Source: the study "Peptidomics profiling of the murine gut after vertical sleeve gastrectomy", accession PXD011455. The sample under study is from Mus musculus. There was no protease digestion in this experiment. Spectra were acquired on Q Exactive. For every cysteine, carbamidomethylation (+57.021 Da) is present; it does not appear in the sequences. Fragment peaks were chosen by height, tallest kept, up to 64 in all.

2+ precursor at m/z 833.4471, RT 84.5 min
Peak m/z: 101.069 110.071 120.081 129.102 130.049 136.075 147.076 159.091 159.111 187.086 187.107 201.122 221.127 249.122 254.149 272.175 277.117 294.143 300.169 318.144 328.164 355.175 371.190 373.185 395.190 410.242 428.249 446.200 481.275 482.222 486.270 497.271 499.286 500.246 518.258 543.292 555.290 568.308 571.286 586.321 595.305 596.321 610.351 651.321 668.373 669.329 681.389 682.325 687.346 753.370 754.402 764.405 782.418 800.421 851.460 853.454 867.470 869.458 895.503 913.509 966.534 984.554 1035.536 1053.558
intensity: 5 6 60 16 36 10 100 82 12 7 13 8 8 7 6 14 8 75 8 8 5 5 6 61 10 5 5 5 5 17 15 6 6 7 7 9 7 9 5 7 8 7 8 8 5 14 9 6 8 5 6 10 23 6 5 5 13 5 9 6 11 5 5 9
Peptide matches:
1. SVWIGGSILASLSTFQ, probability 0.99
Calculated monoisotopic mass: 1664.8774 Da; Mass error: +1.4 ppm; Bond coverage: 13 of 15; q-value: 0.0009; Residues whose order the peaks leave open: S1-V2, G6-S7
Marked peaks:
147.076  y1
159.091  immonium W
294.143  y2
373.185  b3
120.081  immonium F
130.049  y1-NH3
782.418  b8-H2O
482.222  y4
486.270  b4
272.175  int(WI-CO)
669.329  b7-H2O
187.107  b2
159.111  a2
966.534  b10-H2O
395.190  y3
1053.558  b11-H2O
543.292  b5
895.503  b9-H2O
277.117  y2-NH3
687.346  b7
221.127  int(TF-CO)
300.169  int(WI)
595.305  y5
201.122  int(SI)
249.122  int(TF)
800.421  b8
913.509  b9
753.370  y7
355.175  b3-H2O
101.069  immonium Q
984.554  b10